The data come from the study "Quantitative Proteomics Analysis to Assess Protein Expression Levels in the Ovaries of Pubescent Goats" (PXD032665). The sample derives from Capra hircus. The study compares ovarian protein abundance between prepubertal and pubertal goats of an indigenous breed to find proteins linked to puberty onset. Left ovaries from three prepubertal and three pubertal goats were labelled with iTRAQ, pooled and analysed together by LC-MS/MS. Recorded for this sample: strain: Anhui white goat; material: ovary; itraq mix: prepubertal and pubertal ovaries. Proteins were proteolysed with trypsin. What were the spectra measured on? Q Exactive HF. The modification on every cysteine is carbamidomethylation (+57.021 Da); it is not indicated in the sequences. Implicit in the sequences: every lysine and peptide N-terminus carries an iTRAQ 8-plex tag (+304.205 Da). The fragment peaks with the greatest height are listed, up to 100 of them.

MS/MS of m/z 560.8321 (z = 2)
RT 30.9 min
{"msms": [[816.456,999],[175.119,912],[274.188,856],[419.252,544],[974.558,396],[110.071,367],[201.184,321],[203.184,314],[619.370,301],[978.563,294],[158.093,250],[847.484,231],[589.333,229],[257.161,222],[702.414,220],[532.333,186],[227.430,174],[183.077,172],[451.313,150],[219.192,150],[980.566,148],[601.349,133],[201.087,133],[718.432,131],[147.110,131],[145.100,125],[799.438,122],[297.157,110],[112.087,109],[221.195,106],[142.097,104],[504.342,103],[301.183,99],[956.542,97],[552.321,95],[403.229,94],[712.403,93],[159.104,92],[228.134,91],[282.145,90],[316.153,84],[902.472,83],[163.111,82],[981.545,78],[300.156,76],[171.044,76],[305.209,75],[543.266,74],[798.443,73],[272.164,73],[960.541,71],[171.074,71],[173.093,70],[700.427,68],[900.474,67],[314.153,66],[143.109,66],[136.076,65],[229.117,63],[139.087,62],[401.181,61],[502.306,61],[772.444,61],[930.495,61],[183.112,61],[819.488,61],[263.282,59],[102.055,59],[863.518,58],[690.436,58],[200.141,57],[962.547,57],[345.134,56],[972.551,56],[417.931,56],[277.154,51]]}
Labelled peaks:
- immonium E, 102.055
- immonium R-NH3, 112.087
- y1-NH3, 158.093
- y1, 175.119
- y2-NH3, 257.161
- y2, 274.188
- y3, 403.229
- b1, 419.252
- y4, 502.306
- a2, 504.342
- b2, 532.333
- p-NH3++, 552.321
- y5, 589.333
- b3, 619.370
- b4-H2O, 700.427
- y6, 702.414
- b4, 718.432
- a5, 819.488
- b5, 847.484
Peptide candidates: {"NLSVEVR": "high"}
Elemental formula: C41[13C]7H85N14[15N]O15
Calculated mass: 1119.6555 Da
Cleavages seen: 6 of 6
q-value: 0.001
Measured neutral mass: 1119.650 Da
Order taken from the database: none